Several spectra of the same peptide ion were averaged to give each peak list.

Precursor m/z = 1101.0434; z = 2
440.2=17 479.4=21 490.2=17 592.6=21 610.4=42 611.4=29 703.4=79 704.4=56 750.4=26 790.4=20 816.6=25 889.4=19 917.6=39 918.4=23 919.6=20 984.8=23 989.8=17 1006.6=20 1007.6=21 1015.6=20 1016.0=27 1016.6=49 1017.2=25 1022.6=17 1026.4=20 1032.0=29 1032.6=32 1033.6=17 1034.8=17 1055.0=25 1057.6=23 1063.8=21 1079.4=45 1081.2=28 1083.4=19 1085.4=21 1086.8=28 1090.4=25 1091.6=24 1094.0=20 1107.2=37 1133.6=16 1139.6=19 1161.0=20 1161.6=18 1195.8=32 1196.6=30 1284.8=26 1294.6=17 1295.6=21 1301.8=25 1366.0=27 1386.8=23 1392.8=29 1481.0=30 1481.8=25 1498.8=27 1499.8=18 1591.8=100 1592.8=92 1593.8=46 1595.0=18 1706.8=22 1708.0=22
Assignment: LGPGGLDPAEVYDTLPAEMQK
Conf.: 90%
Formula: C97H153N23O33S
Matched intensity: 39%
Backbone bonds with an ion: 9 of 20
Residues the ladder does not order: L1-G2, P3-L6, P8-E10, P16-K21
Annotation: {"703.4": "y6", "816.6": "y7", "917.6": "y8", "1032.6": "y9", "1195.8": "y10", "1294.6": "y11", "1591.8": "y14", "1706.8": "y15", "1016.0": "y19++", "610.4": "b7", "1006.6": "b11", "1284.8": "b13", "1498.8": "b15", "1015.6": "y9-NH3", "750.4": "a9", "918.4": "y8 isotope", "1033.6": "y9 isotope", "1499.8": "b15 isotope", "1592.8": "y14 isotope", "1708.0": "y15 isotope"}

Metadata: The sample under study is from Danio rerio. Precursors were fragmented using CID. MS2 resolution: low (0.5 m/z tolerance).